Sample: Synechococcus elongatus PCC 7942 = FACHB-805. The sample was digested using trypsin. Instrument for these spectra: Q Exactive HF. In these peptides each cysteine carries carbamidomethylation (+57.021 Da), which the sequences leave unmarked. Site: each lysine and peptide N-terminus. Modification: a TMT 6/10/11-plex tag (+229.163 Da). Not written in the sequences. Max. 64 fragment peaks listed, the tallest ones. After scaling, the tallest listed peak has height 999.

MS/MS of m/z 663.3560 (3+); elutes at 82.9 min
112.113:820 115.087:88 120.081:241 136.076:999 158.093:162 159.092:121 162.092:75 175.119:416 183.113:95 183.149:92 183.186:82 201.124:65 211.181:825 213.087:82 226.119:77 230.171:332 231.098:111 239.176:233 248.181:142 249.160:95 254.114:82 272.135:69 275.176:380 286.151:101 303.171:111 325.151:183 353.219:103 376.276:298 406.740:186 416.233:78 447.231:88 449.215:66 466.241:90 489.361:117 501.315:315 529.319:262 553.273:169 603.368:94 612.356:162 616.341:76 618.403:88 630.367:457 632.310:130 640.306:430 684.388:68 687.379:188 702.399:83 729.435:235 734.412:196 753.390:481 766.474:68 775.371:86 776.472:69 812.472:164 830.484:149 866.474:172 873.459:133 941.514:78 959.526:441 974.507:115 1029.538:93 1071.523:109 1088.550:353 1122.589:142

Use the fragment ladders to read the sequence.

With m/z 663.3560 and charge 3+, the precursor has a neutral mass of 1987.046 Da.

Take water plus a proton (19.018) as the start and read the y series from the C-terminus:
y1 175.119: +156.101 = R
y? 466.241: +291.122 = a mass that would fit Q + Y
y? 553.273: +87.032 = S
y? 640.306: +87.033 = S
y? 753.390: +113.084 = L/I
y? 866.474: +113.084 = L/I
y? 1029.538: +163.064 = Y
Remainder from the last y ion to MH+: 958.52 = unidentified residues

In the b series, reading runs from the N-terminus and begins at a proton (1.007):
b? 416.233: +415.226 = a mass that would fit W, or A + D, or E + G, after taking off the terminal +229.16
b? 529.319: +113.086 = L/I
b? 630.367: +101.048 = T
b? 729.435: +99.068 = V
b? 830.484: +101.049 = T
b? 959.526: +129.042 = E
b? 1122.589: +163.063 = Y

The steps fix {415.226}LTVTEYLLSS{291.122}R, where a mass stands for residues that they leave open. Leu and Ile weigh the same, so both are written L.

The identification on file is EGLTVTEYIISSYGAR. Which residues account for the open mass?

415.226: [+229.1629]-EG, 415.227 by calculation
291.122: YGA, 291.122 by calculation
The whole peptide comes to 1987.047 Da, against 1987.046 measured.

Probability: 0.99
Peak labels: 136.076 is immonium Y, 158.093 is y1-NH3, 175.119 is y1, 183.113 is internal TV-H2O, 201.124 is internal TV, 213.087 is internal TE-H2O, 230.171 is cleaved tag, 231.098 is internal TE, 286.151 is y3-NH3, 416.233 is b2, 449.215 is y4-NH3, 466.241 is y4, 529.319 is b3, 553.273 is y5, 612.356 is b4-H2O, 630.367 is b4, 640.306 is y6, 729.435 is b5, 753.390 is y7, 812.472 is b6-H2O, 830.484 is b6, 866.474 is y8, 941.514 is b7-H2O, 959.526 is b7, 1029.538 is y9, 1122.589 is b8